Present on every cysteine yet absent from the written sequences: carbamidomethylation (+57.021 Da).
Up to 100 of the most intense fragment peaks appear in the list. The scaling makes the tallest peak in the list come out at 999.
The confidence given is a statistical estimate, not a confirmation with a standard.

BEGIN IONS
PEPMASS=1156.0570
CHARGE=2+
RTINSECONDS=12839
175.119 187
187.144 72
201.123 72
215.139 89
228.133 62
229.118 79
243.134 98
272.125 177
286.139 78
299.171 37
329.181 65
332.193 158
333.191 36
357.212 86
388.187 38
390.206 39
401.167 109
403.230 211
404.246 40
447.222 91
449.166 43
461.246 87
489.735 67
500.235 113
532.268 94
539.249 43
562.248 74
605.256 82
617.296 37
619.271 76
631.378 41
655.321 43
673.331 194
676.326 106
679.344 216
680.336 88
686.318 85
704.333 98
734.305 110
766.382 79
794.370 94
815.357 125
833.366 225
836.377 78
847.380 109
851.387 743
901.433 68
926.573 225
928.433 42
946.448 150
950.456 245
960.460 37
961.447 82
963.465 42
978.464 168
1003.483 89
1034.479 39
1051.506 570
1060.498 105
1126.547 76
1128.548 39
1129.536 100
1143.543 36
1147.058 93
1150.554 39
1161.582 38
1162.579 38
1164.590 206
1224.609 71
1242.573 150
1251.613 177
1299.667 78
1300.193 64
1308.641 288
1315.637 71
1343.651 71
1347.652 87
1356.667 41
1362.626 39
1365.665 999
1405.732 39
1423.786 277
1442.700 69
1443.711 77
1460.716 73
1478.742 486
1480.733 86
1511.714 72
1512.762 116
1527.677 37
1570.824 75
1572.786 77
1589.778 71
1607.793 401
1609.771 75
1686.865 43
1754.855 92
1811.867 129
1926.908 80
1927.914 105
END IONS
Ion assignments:
m/z 332.19: y3
m/z 403.23: y4
m/z 532.27: y5
m/z 679.34: y6
m/z 794.37: y7
m/z 851.39: y8
m/z 950.46: y9
m/z 1051.51: y10
m/z 1164.59: y11
m/z 1251.61: y12
m/z 1308.64: y13
m/z 1365.67: y14
m/z 1478.74: y15
m/z 1607.79: y16
m/z 1754.86: y17
m/z 1811.87: y18
m/z 1926.91: y19
m/z 272.13: b3
m/z 500.24: b5
m/z 704.33: b7
m/z 833.37: b8
m/z 946.45: b9
m/z 1003.48: b10
m/z 1060.50: b11
m/z 1460.72: b15
m/z 1034.48: y10-NH3
m/z 1347.65: y14-H2O
m/z 1589.78: y16-H2O
m/z 539.25: b6-H2O
m/z 686.32: b7-H2O
m/z 815.36: b8-H2O
m/z 928.43: b9-H2O
m/z 1343.65: b14-H2O
m/z 1442.70: b15-H2O
m/z 676.33: a7
m/z 1147.06: parent-H2O^2
m/z 187.14: int IT-CO
m/z 201.12: int SI
m/z 215.14: int IT
m/z 228.13: int LGG
m/z 229.12: int LD
m/z 243.13: int EL
m/z 286.14: int DGL
m/z 390.21: int FEL
m/z 401.17: int DGLD
m/z 447.22: int GFEL
m/z 449.17: int DGFE
m/z 1443.71: b15-H2O+i
m/z 1927.91: y19+i
Best hit: VDGLDGFELGGSITVGDFEAGQK
Match probability: 99%
Modifications: none
Theoretical neutral mass: 2310.1016 Da
Mass error: -0.9 ppm
Intensity explained: 67%
Bond coverage: 18 of 22
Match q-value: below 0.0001
Measured neutral mass: 2310.099 Da

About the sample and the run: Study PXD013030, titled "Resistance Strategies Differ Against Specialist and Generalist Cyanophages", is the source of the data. Conditions of this sample: organism: Synechococcus; treatment: cyanophage infection. Proteins were cut into peptides with trypsin. The spectra come from Q Exactive, and fragmentation was by HCD.